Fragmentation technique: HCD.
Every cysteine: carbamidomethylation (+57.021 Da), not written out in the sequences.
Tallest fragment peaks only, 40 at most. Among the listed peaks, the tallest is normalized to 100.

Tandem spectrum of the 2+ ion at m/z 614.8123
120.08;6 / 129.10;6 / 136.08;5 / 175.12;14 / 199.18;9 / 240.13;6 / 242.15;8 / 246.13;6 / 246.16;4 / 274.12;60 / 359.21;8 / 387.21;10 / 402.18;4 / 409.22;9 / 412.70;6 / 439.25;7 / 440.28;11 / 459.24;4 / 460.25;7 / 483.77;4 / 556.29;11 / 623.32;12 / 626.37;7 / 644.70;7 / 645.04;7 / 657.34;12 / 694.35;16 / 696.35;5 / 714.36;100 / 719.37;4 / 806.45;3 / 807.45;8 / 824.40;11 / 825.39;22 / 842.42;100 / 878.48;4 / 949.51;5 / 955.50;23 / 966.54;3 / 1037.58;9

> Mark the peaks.
immonium F at 120.08, immonium Y at 136.08, y1+ at 175.12, int. LQ at 242.15, a2+ at 246.13, y2+ at 246.16, b2+ at 274.12, a3+ at 359.21, b3+ at 387.21, y3+ at 409.22, y7-H2O++ at 412.70, y4+ at 556.29, y5+ at 657.34, y6-H2O+ at 696.35, y6+ at 714.36, y7-H2O+ at 824.40, y7-NH3+ at 825.39, y7+ at 842.42, y8+ at 955.50

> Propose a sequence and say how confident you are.
- CLLQGTFYAR | very strong

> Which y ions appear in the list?
y1, y2, y3, y4, y5, y6, y7 and y8.

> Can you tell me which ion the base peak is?
The signal at m/z 842.42 is annotated y7+: the last 7 residues (QGTFYAR), charge 1+.

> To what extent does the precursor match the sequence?
The theoretical value, m/z 614.8108, yields a relative error of +2.5 ppm.